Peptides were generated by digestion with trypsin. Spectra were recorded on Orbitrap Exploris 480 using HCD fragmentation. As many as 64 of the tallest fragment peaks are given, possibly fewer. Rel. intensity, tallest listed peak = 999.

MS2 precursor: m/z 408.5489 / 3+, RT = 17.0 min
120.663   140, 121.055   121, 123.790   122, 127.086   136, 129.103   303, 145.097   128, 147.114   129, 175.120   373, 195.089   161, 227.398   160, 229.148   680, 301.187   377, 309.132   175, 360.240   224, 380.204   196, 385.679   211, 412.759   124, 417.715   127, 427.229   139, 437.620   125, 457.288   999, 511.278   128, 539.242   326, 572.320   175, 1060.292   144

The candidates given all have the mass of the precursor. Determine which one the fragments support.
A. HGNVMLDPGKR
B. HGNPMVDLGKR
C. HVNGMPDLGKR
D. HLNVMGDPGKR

HGNVMLDPGKR, labeled A.

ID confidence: very high
Marked peaks: 175.12 y1, 195.09 b2, 229.15 y4(2+), 309.13 b3, 360.24 y3, 457.29 y4, 539.24 b5, 572.32 y5